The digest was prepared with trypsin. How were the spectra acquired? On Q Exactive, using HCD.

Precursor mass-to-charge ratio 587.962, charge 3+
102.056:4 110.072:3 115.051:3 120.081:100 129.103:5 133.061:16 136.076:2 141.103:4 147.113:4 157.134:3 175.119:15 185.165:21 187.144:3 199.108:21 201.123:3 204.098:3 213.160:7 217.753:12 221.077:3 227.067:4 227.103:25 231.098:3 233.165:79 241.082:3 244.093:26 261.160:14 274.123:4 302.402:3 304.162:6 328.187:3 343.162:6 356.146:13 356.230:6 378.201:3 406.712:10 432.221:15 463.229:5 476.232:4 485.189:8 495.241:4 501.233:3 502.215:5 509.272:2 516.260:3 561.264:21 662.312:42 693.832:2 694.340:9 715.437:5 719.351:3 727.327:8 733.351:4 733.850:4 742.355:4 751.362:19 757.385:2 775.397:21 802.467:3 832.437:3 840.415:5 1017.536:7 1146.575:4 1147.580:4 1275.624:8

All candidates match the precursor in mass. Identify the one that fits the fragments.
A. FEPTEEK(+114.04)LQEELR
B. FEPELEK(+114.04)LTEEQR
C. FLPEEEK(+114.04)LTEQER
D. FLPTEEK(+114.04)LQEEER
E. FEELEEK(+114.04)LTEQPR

Which one? C, FLPEEEK(+114.04)LTEQER. Matched b and y fragment ions: 1 for A, 8 for B, 12 for C, 4 for D and 1 for E.

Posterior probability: 0.99
Peak identities:
102.056 immonium E
120.081 immonium F
175.119 y1
199.108 internal-PE-CO
227.103 internal-PE
231.098 internal-TE
233.165 a2
261.160 b2
304.162 y2
356.146 internal-PEE
356.230 internal-K(+114.04)L
432.221 y3
485.189 internal-PEEE
501.233 internal-EEK(+114.04)
509.272 y7 2+
561.264 y4
662.312 y5
693.832 y10-H2O 2+
727.327 b6-H2O
742.355 y11-H2O 2+
751.362 y11 2+
757.385 y6-H2O
775.397 y6
840.415 internal-PEEEK(+114.04)L
1017.536 y7
1146.575 y8
1147.580 y8 isotope
1275.624 y9